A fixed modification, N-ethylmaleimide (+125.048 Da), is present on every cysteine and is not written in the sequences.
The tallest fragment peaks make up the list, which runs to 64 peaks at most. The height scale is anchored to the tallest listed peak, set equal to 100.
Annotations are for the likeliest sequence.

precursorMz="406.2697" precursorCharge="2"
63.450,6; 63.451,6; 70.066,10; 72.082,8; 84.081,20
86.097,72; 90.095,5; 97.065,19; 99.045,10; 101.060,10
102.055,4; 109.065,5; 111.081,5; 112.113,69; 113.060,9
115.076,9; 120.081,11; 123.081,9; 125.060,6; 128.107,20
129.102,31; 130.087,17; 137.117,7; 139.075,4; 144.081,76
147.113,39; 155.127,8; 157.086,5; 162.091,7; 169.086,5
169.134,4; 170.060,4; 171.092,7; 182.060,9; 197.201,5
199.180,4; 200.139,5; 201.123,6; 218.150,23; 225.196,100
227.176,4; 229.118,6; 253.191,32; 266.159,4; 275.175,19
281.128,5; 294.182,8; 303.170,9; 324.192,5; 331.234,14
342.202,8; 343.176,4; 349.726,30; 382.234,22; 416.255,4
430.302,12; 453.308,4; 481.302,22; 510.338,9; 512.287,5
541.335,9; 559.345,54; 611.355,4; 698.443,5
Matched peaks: nothing assigned
What it could be: no peptide assigned
Neutral mass: 810.525 Da

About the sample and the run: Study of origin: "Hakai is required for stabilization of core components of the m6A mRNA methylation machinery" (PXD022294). Source species: Drosophila melanogaster. Conditions of this sample: strain: S2R+; material: cells; silac mix: Hakai knockdown (heavy) vs lacZ control knockdown (light), forward. The proteins were cleaved with trypsin. These are HCD spectra acquired on Q Exactive Plus.